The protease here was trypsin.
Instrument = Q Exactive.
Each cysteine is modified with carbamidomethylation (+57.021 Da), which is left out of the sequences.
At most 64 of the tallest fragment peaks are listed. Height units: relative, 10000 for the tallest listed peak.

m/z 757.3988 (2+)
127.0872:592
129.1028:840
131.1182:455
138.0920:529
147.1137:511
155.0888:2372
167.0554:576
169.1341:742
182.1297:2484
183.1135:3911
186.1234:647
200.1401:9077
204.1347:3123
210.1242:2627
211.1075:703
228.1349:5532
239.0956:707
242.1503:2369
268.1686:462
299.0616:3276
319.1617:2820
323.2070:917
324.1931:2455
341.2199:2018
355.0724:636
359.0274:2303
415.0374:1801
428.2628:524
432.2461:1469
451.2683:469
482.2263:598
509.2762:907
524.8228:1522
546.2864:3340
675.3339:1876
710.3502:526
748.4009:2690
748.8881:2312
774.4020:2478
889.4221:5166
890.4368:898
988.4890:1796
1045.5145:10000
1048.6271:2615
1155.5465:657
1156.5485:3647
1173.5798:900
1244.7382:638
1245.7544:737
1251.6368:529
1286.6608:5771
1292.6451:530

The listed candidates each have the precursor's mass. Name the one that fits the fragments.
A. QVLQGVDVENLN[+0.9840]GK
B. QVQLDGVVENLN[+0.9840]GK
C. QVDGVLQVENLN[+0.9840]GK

It's A: QVLQGVDVENLN[+0.9840]GK. Matching the b and y ions to the spectrum gives 14 for A, 10 for B and 9 for C.

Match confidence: 99%
Peak assignments:
147.1137 y1 +K
204.1347 y2 +G
319.1617 y3 +N[+0.9840]
432.2461 y4 +L
546.2864 y5 +N
675.3339 y6 +E
774.4020 y7 +V
889.4221 y8 +D
988.4890 y9 +V
1045.5145 y10 +G
1173.5798 y11 +Q
1286.6608 y12 +L
228.1349 b2 +QV
341.2199 b3 +L
129.1028 y1-H2O
186.1234 y2-H2O
1156.5485 y11-NH3
210.1242 b2-H2O
211.1075 b2-NH3
323.2070 b3-H2O
324.1931 b3-NH3
451.2683 b4-H2O
509.2762 b5-NH3
1292.6451 b12-H2O
200.1401 a2
748.4009 precursor-H2O^2+
748.8881 precursor-NH3^2+
242.1503 LQ internal